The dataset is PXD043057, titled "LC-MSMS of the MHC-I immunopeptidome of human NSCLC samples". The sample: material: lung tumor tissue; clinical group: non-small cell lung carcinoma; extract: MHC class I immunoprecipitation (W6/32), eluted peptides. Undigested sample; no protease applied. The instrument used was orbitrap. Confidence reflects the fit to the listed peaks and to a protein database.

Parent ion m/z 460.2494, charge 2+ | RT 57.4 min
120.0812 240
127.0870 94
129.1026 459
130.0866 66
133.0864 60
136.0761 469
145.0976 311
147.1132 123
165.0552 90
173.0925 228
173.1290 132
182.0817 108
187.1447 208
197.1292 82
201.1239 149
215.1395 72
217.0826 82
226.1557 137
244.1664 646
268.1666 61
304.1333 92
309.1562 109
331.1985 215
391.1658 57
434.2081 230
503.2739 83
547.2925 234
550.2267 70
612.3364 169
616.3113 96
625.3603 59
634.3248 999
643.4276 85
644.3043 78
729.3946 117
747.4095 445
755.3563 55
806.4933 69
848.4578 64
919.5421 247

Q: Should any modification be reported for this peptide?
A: Modifications to report: none.

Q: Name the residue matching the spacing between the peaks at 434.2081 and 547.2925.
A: The match is leucine or isoleucine (L/I): gap 113.0844, residue mass 113.0841.

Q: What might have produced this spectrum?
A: ATLSICSPK 0.99

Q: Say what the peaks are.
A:
147.1132 y1 +K
244.1664 y2 +P
331.1985 y3 +S
434.2081 y4 +C
547.2925 y5 +I
634.3248 y6 +S
747.4095 y7 +L
848.4578 y8 +T
173.0925 b2 +AT
129.1026 y1-H2O
130.0866 y1-NH3
226.1557 y2-H2O
616.3113 y6-H2O
309.1562 y6-NH3(2+)
729.3946 y7-H2O
268.1666 b3-H2O
145.0976 a2
173.1290 LS-CO internal
187.1447 TL-CO internal
197.1292 TL-H2O internal
201.1239 LS internal
215.1395 TL internal
304.1333 SIC internal
391.1658 SICS internal

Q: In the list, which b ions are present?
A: b2.

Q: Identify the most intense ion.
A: That's y6 at m/z 634.3248, in other words the last 6 residues (SICSPK), charge 1+.

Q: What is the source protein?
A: E3 ubiquitin/ISG15 ligase TRIM25 (TRIM25, Q14258), residues 622 to 630.